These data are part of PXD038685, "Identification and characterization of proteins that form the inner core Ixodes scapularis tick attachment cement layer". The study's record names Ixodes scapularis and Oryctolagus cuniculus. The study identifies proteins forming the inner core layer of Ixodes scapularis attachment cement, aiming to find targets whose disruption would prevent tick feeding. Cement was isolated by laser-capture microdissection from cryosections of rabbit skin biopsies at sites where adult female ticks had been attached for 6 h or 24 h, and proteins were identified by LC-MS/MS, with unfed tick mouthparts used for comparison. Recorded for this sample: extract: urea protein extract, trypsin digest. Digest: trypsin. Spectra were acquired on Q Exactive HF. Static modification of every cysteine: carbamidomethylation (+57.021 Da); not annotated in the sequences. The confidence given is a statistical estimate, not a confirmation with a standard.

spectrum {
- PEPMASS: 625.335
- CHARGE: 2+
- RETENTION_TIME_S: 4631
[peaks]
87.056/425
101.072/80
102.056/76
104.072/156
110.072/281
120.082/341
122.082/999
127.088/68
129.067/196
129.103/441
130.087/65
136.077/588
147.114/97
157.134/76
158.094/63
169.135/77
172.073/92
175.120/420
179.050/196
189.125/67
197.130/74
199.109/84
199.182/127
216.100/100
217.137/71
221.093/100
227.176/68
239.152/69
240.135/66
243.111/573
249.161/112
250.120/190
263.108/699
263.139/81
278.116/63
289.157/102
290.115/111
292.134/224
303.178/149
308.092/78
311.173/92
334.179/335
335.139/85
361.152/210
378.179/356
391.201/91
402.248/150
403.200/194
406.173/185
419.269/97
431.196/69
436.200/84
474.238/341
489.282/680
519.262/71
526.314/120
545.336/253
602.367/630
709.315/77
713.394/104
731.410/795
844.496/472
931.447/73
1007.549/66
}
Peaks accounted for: 87.06 [Imm-N]; 101.07 [a2]; 102.06 [Imm-E]; 129.07 [b2]; 136.08 [Imm-Y]; 158.09 [y1-NH3]; 175.12 [y1]; 243.11 [b3]; 303.18 [y2]; 335.14 [internal-GNY]; 378.18 [a4]; 391.20 [internal-NYL]; 402.25 [y3]; 406.17 [b4]; 489.28 [y4]; 519.26 [b5]; 602.37 [y5]; 713.39 [y6-H2O]; 731.41 [y6]; 844.50 [y7]; 1007.55 [y8]
Putative peptide: AGNYLELSVQR [confident, 99%]
Modifications: none
Molecular formula: C54H88N16O18
Bond coverage: 9 of 10
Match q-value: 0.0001
Order taken from the database: A1-G2